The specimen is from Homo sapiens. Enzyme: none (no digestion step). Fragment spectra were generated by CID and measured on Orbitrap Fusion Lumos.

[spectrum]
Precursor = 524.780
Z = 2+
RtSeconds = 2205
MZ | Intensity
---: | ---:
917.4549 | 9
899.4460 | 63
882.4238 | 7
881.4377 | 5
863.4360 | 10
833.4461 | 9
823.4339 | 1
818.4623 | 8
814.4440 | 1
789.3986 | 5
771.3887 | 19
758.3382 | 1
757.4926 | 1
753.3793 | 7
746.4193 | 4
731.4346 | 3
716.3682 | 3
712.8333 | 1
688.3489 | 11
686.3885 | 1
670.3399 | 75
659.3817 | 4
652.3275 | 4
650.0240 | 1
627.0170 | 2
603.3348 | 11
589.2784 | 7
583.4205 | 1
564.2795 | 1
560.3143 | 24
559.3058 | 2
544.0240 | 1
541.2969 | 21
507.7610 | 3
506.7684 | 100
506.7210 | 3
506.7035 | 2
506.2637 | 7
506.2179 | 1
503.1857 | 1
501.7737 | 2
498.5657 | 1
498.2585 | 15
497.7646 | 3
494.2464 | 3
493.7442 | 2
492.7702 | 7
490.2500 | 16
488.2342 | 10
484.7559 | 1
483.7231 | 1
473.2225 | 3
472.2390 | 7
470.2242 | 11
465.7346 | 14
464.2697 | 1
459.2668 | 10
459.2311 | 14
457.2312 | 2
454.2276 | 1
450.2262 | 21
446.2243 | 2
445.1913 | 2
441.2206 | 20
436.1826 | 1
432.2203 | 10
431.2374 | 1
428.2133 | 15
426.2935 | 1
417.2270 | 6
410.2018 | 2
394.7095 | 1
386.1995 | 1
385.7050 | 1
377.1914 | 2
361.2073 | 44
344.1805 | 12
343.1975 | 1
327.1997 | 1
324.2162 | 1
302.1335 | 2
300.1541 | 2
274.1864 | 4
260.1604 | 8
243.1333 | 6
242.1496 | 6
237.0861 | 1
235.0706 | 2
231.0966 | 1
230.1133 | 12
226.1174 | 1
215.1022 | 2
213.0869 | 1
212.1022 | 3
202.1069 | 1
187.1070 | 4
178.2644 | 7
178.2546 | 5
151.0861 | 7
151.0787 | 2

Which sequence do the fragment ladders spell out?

Converting the precursor at m/z 524.780 (2+) to neutral mass gives 1047.545 Da.

y ladder, starting at 19.018 for water plus a proton, read from the C-terminus:
y2 260.1604: +241.1426 = a gap that may be L/I + Q (this step gives no order)
y3 361.2073: +101.0469 = T
y4 490.2500: +129.0427 = E
y5 603.3348: +113.0848 = L/I
y6 731.4346: +128.0998 = K
y7 818.4623: +87.0277 = S
Gap from the last y ion to MH+: 230.09 = a gap that may be E + T, or M + V (this step gives no order)

b ladder from the N-terminus, baseline proton = 1.007:
b2 231.0966: +230.0893 = a gap that may be E + T, or M + V (this step gives no order)
b4 446.2243: +215.1277 = a gap that may be K + S (this step gives no order)
b5 559.3058: +113.0815 = L/I
b6 688.3489: +129.0431 = E
b7 789.3986: +101.0497 = T
b8 917.4549: +128.0563 = Q
Gap between the last b ion and the whole peptide (MH+, less water): 113.09 = L/I

Putting the steps together: <gap 230.0893>SKLETQL. This is not a full sequence. L = Leu or Ile.

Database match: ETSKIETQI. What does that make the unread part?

- ET: calculated 230.090, observed 230.0893
Calculated mass 1047.545 Da; observed 1047.545 Da.

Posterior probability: 99%
Interpreted peaks: {"internal TQ-H2O": 212.1022, "b2-H2O+": 213.0869, "b4-NH3++": 215.1022, "internal TQ": 230.1133, "b2+": 231.0966, "y2-H2O+": 242.1496, "y2-NH3+": 243.1333, "y2+": 260.1604, "y3-H2O+": 343.1975, "y3-NH3+": 344.1805, "y3+": 361.2073, "b7-H2O++": 386.1995, "b4-H2O+": 428.2133, "b4+": 446.2243, "b8-H2O++": 450.2262, "b8++": 459.2311, "y4-H2O+": 472.2390, "y4-NH3+": 473.2225, "y4+": 490.2500, "b5-H2O+": 541.2969, "b5+": 559.3058, "y5+": 603.3348, "b6-H2O+": 670.3399, "b6+": 688.3489, "y6+": 731.4346, "b7-H2O+": 771.3887, "b7+": 789.3986, "y7+": 818.4623, "b8-H2O+": 899.4460, "b8+": 917.4549}